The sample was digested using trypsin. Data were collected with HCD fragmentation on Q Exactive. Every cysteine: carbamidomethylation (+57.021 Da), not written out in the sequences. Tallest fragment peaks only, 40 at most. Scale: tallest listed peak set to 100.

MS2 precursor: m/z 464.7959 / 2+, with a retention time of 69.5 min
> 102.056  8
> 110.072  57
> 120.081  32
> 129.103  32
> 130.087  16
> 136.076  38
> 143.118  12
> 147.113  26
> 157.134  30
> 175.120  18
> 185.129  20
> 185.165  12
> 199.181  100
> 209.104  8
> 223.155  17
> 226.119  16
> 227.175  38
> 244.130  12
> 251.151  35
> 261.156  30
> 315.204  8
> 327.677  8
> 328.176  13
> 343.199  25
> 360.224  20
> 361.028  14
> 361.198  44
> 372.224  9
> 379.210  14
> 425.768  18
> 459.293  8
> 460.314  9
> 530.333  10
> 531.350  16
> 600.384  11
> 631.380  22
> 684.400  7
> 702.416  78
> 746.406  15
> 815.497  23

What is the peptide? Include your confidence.
1) ILATAVVNK [99%]

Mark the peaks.
147.113: y1+
261.156: y2+
360.224: y3+
459.293: y4+
530.333: y5+
631.380: y6+
702.416: y7+
815.497: y8+
227.175: b2+
129.103: y1-H2O+
130.087: y1-NH3+
244.130: y2-NH3+
343.199: y3-NH3+
684.400: y7-H2O+
199.181: a2+
157.134: int. LA-CO
185.129: int. LA